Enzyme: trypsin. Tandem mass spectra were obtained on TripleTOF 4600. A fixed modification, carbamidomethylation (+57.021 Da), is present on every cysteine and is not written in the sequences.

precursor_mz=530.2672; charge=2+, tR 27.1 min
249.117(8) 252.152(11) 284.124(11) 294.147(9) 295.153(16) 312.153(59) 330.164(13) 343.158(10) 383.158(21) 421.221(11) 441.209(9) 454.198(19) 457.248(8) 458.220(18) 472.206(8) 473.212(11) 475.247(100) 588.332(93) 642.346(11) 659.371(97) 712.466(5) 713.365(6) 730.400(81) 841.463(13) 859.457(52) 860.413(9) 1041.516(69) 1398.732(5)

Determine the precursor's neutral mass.
Using (m/z − 1.00728) × 2, the mass is 1058.520 Da.

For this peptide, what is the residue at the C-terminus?
R (arginine).

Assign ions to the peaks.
[(475.25, "y3"), (588.33, "y4"), (659.37, "y5"), (730.40, "y6"), (859.46, "y7"), (472.21, "b5"), (295.15, "y2-NH3"), (458.22, "y3-NH3"), (642.35, "y5-NH3"), (713.37, "y6-NH3"), (421.22, "y7-H2O^2"), (383.16, "b4-H2O"), (454.20, "b5-H2O")]

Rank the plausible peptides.
EAEAAIYHR, probability 99%

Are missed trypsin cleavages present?
No site was missed.

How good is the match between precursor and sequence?
Since the calculated m/z is 530.2645, the error works out to +5.0 ppm.

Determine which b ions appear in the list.
b5.